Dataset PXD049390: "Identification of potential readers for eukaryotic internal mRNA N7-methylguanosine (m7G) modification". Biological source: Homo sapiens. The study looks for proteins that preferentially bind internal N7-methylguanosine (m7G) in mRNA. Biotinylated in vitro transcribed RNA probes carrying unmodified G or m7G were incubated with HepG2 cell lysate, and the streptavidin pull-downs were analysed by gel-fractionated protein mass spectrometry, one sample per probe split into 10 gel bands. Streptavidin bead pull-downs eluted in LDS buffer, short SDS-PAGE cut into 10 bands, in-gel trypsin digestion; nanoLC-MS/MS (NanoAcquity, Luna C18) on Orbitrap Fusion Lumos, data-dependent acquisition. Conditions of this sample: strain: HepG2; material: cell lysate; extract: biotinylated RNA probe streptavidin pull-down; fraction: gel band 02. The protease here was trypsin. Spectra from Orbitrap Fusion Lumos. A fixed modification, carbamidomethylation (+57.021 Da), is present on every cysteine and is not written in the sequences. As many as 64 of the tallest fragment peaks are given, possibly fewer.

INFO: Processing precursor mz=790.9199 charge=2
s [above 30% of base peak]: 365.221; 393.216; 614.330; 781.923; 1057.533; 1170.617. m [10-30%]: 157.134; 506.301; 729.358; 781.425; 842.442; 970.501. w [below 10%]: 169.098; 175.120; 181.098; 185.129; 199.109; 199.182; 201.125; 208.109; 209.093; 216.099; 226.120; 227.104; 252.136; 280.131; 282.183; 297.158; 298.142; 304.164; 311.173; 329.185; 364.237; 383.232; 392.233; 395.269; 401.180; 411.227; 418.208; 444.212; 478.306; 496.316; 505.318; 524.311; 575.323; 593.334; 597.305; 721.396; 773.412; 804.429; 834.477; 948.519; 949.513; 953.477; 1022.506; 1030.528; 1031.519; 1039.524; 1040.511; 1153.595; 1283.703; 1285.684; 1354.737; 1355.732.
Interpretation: Q(deam)PAIISQLDPVNER (confidence 0.85) / QPAIISQLDPVNER at M+1 (confidence 0.15)
The extra dalton could be deamidation or an isotope peak.
Formula: C68H113N19O24; Error: +2.9 ppm; Backbone bonds with an ion: 11 of 13; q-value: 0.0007; From protein: ATP-dependent RNA helicase A (DHX9, Q08211); Organism: Homo sapiens
Ions assigned (first sequence): 614.330 = y5, 1057.533 = y9, 1170.617 = y10, 393.216 = b4-H2O, 781.923 = parent-H2O^2+, 157.134 = internal AI-CO, 842.442 = y7, 729.358 = y6, 506.301 = b5-H2O, 970.501 = y8, 949.513 = b9-H2O, 298.142 = b3, 411.227 = b4, 1355.732 = y12 iso1, 175.120 = y1, 1283.703 = y11, 1354.737 = y12, 1040.511 = y9-NH3, 282.183 = internal PAI, 418.208 = y3, 597.305 = y5-NH3, 524.311 = b5, 169.098 = internal PA, 593.334 = b6-H2O, 209.093 = b2-H2O, 280.131 = b3-H2O, 383.232 = a4, 304.164 = y2, 953.477 = y8-NH3, 1153.595 = y10-NH3, 185.129 = internal AI, 199.109 = a2, 496.316 = a5, 1039.524 = y9-H2O, 834.477 = b8-H2O, 395.269 = internal PAII, 216.099 = internal SQ, 227.104 = b2, 311.173 = internal PVN, 401.180 = y3-NH3, 201.125 = internal IS, 721.396 = b7-H2O, 444.212 = internal SQLD, 329.185 = internal ISQ